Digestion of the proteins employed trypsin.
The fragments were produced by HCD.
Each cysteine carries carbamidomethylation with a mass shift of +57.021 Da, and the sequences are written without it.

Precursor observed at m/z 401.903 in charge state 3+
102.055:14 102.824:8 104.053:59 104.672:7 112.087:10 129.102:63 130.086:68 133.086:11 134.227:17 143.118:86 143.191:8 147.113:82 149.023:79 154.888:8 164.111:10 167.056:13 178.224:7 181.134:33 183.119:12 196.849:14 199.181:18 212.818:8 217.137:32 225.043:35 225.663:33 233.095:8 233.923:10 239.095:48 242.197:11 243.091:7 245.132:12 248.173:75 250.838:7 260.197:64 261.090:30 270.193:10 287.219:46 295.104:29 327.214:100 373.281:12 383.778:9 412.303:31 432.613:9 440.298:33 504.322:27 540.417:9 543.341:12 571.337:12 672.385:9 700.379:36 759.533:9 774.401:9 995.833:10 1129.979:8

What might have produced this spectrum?
* GIRIMEMLLK (near certain)

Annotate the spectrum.
- imm(E), 102.055
- imm(M), 104.053
- imm(R-NH3), 112.087
- y(1)-H2O, 129.102
- y(1)-NH3, 130.086
- a(2), 143.118
- y(1), 147.113
- b(3)²⁺, 164.111
- int. IM-CO, 217.137
- int. ME-CO, 233.095
- int. IR-CO, 242.197
- int. IM, 245.132
- y(2), 260.197
- int. ME, 261.090
- int. IR, 270.193
- b(3), 327.214
- y(3), 373.281
- a(4), 412.303
- b(4), 440.298
- y(4), 504.322
- a(5), 543.341
- b(5), 571.337
- a(6), 672.385
- b(6), 700.379